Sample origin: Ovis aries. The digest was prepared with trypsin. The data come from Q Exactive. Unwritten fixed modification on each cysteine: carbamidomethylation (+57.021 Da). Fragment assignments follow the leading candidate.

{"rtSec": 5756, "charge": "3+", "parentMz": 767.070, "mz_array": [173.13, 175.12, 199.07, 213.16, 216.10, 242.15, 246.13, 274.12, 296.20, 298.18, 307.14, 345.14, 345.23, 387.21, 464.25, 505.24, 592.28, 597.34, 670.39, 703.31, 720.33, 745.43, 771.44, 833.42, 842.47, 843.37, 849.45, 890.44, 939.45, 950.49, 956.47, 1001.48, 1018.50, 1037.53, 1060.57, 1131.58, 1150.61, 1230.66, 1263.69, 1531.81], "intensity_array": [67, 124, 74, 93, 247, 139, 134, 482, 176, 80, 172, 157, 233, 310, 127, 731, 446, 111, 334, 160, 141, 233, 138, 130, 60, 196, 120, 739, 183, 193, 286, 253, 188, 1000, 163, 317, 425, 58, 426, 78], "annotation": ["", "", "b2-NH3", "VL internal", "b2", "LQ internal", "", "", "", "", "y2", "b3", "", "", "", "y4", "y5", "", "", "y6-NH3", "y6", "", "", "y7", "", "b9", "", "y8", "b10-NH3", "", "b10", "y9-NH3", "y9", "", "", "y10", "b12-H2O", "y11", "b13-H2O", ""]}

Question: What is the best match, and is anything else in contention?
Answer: {"TNELGDGGVLLVLQGLQSPTCK": 0.99}

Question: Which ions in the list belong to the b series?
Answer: b2, b3, b9 and b10.

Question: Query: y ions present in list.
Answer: y2, y4, y5, y6, y7, y8, y9, y10 and y11.